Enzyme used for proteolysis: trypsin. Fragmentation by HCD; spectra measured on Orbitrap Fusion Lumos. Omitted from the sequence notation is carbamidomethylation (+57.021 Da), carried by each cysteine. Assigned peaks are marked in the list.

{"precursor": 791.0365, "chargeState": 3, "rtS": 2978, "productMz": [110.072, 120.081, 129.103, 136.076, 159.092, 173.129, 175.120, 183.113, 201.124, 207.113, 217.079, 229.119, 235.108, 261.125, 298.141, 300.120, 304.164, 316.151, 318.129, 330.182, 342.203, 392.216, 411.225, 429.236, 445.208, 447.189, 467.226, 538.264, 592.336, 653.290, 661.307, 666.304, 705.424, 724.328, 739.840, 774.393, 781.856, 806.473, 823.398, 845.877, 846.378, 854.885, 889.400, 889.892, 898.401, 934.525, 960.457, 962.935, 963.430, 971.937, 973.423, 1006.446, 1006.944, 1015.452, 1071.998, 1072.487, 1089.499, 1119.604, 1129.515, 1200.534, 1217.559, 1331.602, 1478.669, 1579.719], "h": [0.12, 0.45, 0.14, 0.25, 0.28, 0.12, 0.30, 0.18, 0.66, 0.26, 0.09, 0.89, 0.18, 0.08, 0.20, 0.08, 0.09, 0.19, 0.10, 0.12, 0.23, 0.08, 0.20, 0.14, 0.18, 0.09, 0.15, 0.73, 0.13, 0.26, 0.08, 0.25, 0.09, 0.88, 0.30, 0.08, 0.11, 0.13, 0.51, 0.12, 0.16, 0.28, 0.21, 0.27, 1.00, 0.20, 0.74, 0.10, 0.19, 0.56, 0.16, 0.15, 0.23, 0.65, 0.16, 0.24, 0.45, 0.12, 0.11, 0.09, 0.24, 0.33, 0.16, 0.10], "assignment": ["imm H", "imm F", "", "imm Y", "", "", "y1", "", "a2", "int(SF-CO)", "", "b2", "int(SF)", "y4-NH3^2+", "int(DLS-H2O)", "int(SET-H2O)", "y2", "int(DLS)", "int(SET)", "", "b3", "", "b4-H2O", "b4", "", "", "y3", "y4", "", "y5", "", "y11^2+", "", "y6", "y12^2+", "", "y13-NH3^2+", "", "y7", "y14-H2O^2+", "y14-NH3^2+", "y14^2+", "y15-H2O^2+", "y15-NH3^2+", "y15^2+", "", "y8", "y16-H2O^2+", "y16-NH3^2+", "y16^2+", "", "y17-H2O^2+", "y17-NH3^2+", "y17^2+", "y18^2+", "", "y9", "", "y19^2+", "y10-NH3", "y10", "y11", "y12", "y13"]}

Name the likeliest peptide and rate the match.
LDLSFSETFNQEHVADAYER - 99%